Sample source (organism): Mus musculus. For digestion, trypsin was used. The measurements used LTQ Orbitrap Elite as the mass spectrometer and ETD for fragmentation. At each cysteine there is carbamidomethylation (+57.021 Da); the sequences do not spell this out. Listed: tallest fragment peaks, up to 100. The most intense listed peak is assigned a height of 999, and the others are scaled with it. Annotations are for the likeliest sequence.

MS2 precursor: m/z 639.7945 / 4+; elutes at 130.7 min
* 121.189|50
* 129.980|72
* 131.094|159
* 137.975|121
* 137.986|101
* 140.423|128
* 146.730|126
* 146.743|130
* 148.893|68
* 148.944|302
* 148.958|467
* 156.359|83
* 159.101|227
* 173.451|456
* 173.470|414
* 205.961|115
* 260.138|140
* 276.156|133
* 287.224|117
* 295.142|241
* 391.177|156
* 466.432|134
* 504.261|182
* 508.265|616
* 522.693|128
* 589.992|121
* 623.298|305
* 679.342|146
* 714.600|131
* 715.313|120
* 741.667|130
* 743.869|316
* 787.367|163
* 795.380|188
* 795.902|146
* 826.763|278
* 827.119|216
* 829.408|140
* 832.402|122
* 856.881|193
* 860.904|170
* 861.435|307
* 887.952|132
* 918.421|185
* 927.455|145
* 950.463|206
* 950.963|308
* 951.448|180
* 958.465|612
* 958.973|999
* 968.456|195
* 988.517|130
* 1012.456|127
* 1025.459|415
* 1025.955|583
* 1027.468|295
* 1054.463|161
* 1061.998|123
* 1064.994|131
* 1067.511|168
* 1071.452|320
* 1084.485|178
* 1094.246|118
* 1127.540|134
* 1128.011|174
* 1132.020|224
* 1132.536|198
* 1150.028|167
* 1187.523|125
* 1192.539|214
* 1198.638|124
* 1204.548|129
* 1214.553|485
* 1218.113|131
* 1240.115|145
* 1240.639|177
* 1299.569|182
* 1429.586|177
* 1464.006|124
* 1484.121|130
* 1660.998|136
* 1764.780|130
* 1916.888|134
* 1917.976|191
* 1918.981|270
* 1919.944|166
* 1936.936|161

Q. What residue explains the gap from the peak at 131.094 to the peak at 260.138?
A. Gap: 129.044 | Match: glutamate (E) | Residue mass: 129.043

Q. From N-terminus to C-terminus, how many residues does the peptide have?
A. 21 amino acid residues.

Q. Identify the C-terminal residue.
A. The residue is lysine (K).

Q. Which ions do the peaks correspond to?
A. y2 +EK at 276.156, z1 +K at 131.094, z2 +E at 260.138, z3 +M at 391.177, z4 +L at 504.261, z11^2+ at 679.342, z12^2+ +E at 743.869, z13^2+ +S at 787.367, z14^2+ +M[+15.9949] at 860.904, z15^2+ +D at 918.421, z17^2+ +DV at 1025.459, z19^2+ +RG at 1132.020, c2 +NY at 295.142, c4 +RG at 508.265, c5 +D at 623.298, c9 at 1071.452, c11 +EV at 1299.569, c14^2+ +EHF at 856.881, c17^2+ +MPI at 1027.468, z17^2+ 13C at 1025.955

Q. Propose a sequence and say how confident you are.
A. NYRGDVDM[+15.9949]SEVEHFMPILMEK (firm)

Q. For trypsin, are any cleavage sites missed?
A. After R3; 1 in total.

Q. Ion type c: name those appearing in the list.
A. c2, c4, c5, c9, c11, c14 and c17.

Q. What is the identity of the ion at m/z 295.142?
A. At m/z 295.142 the ion is c2, which denotes the first 2 residues (NY), charge 1+.